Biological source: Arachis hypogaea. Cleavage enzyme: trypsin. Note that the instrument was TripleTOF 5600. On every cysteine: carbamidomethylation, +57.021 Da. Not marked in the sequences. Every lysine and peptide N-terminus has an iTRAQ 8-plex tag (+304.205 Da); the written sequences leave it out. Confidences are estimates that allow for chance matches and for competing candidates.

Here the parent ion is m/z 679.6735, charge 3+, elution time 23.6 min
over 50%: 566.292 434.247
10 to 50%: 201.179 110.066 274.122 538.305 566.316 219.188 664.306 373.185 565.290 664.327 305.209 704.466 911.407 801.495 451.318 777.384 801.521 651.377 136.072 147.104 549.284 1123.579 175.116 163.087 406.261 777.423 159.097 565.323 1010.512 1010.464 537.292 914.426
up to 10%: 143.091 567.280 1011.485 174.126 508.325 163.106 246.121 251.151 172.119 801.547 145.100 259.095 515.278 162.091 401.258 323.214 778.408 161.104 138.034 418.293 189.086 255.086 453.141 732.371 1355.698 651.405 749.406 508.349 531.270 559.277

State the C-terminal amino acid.
Arginine (R)

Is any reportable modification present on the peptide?
Negative.

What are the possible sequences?
EDDLHIVCYEVNAR
Certainty: high, 99%

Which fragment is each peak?
136.072 (Imm-Y) | 175.116 (y1) | 305.209 (intact tag) | 373.185 (int. IVC) | 406.261 (a1) | 434.247 (b1) | 453.141 (int. CYE) | 531.270 (b2-H2O) | 549.284 (b2) | 664.306 (b3) | 777.384 (b4) | 911.407 (y7) | 1010.464 (y8) | 1355.698 (y11-H2O)

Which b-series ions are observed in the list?
b1, b2, b3 and b4.